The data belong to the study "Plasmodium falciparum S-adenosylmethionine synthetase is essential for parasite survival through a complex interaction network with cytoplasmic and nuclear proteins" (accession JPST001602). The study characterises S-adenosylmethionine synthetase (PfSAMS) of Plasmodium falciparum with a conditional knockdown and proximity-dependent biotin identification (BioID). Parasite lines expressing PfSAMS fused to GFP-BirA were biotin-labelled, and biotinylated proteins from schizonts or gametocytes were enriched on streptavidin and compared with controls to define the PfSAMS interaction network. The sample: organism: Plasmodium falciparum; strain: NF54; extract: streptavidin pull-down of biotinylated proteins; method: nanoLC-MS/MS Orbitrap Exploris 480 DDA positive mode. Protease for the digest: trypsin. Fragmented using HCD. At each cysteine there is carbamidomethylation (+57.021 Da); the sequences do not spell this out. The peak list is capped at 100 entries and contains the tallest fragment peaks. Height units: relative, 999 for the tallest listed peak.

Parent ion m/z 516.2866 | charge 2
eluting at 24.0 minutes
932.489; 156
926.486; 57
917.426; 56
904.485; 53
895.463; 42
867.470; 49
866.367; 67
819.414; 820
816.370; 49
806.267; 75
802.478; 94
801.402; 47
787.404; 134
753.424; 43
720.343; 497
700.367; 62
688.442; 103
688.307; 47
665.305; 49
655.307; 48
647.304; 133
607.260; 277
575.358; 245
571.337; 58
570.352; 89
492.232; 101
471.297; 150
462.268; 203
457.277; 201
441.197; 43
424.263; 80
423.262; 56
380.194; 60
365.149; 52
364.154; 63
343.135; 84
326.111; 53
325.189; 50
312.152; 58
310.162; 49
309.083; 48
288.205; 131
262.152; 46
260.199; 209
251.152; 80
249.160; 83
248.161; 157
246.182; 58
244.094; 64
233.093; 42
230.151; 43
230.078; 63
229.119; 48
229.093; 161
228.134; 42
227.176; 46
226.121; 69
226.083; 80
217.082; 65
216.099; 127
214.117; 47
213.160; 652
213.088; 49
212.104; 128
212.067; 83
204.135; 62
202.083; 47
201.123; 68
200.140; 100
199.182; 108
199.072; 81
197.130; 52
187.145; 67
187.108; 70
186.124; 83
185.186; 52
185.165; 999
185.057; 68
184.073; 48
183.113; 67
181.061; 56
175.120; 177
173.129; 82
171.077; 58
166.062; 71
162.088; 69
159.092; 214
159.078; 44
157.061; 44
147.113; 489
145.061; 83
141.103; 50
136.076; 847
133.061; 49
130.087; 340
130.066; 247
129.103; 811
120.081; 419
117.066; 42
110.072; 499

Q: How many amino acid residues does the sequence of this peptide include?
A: It has 9 residues.

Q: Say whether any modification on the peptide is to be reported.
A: No modifications to list.

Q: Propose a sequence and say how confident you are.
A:
1. VLVLDDETK (confidence 99%)

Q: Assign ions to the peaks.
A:
* 147.113 = y1+
* 248.161 = y2+
* 492.232 = y4+
* 607.260 = y5+
* 720.343 = y6+
* 819.414 = y7+
* 932.489 = y8+
* 213.160 = b2+
* 129.103 = y1-H2O+
* 130.087 = y1-NH3+
* 230.151 = y2-H2O+
* 801.402 = y7-H2O+
* 185.165 = a2+

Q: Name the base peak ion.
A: m/z 185.165 corresponds to a2+, i.e. the first 2 residues (VL), charge 1+, minus CO.

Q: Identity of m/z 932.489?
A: The ion y8+ accounts for m/z 932.489: the last 8 residues (LVLDDETK), charge 1+.

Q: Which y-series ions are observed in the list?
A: y1, y2, y4, y5, y6, y7 and y8.

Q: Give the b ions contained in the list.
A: b2.